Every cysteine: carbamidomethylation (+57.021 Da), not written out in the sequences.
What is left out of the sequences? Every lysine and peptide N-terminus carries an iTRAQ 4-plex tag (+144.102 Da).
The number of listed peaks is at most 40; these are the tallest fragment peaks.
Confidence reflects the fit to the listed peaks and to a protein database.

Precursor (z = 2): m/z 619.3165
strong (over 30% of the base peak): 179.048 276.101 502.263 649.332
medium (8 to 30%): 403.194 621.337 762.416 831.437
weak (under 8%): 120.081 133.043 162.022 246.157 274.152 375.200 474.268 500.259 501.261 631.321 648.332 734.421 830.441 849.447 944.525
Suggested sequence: EEVFLSIPC (confidence 0.99)
Monoisotopic mass: 1236.6182 Da; Mass error: +0.2 ppm; Bond coverage: 8 of 8; Cleavage: one end was not made by the enzyme; Order taken from the database: none
Fragment matches:
| m/z | ion |
|---|---|
| 120.081 | imm(F) |
| 133.043 | imm(C(cam)) |
| 179.048 | y1 |
| 246.157 | a1 |
| 274.152 | b1 |
| 276.101 | y2 |
| 375.200 | a2 |
| 403.194 | b2 |
| 474.268 | a3 |
| 502.263 | b3 |
| 621.337 | a4 |
| 631.321 | b4-18 |
| 649.332 | b4 |
| 734.421 | a5 |
| 762.416 | b5 |
| 831.437 | b6-18 |
| 849.447 | b6 |
| 944.525 | b7-18 |

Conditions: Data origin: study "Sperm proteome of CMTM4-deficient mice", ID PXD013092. Origin (species): Mus musculus. The peptides come from proteins digested with trypsin. Mass spectrometer: Q Exactive.